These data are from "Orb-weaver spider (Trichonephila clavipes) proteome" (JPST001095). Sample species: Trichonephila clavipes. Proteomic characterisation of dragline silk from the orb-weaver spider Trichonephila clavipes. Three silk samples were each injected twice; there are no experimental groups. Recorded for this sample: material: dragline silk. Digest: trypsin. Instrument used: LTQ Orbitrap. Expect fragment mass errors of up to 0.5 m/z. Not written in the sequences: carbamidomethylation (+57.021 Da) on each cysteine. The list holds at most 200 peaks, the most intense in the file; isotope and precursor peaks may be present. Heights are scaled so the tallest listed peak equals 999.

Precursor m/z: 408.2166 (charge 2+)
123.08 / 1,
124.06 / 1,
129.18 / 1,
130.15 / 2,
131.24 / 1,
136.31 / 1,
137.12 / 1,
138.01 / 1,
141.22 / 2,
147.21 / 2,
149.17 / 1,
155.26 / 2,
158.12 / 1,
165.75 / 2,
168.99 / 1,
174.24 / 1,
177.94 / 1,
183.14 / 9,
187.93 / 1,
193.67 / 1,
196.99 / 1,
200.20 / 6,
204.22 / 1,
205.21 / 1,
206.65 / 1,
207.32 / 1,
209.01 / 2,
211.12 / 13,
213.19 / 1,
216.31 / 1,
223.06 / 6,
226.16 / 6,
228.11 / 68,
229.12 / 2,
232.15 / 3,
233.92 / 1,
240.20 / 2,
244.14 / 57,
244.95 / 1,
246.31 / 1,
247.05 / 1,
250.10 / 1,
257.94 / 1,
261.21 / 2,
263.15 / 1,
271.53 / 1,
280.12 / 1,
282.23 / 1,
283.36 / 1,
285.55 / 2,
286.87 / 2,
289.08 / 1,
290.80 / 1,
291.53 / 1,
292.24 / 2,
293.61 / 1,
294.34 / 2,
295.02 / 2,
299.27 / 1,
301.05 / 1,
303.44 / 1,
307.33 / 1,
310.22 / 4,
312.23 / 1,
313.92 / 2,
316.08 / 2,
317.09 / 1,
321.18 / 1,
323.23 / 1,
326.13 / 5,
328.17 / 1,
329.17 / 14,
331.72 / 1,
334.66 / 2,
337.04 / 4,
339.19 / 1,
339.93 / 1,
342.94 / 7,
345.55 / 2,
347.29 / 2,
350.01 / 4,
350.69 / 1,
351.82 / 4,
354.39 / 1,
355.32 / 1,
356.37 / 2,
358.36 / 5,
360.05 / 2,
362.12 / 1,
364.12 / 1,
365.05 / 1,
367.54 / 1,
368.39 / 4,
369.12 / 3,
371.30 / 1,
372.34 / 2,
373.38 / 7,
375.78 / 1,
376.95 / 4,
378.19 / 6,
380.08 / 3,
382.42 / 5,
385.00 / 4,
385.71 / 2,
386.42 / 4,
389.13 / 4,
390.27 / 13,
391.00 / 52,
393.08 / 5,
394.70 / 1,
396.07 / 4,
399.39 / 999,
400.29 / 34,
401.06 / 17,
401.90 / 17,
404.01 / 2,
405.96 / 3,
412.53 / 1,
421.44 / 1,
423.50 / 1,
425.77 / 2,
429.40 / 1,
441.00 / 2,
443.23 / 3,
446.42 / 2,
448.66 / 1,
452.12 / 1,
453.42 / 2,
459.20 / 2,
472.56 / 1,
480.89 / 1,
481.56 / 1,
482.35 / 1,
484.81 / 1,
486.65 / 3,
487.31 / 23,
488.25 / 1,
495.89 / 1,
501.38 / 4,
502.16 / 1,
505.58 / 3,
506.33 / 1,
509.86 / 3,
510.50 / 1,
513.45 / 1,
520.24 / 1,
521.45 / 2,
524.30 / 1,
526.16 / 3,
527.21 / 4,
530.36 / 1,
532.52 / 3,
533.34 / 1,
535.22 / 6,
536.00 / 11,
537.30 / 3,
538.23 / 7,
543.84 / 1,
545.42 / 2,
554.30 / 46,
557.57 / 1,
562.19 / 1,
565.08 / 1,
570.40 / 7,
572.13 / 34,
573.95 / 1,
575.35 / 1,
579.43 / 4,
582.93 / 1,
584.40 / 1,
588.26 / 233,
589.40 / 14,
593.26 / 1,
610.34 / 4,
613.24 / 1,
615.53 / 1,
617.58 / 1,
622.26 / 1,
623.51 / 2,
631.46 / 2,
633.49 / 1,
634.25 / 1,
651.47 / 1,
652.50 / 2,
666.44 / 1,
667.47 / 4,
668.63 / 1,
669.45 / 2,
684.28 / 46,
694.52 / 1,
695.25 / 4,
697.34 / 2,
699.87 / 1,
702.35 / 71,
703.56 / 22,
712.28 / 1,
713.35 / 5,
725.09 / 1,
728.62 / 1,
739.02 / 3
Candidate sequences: {"INTNEPK": "firm, 98%"}
PTMs: none
Formula: C34H58N10O13
Calculated mass: 814.4185 Da
Bonds covered: 4 of 6
Protein: Uncharacterized protein (TNCV_844411, A0A8X7BLG6)
Residues: 359-365
Organism: Trichonephila clavipes
Measured neutral mass: 814.419 Da
Peak assignments:
- precursor-H2O++, 399.39
- y5, 588.26
- y6, 702.35
- b2, 228.11
- y2, 244.14
- b5-H2O, 554.30
- y6-H2O, 684.28
- b5, 572.13
- y4, 487.31
- y5 isotope, 589.40
- y4 isotope, 488.25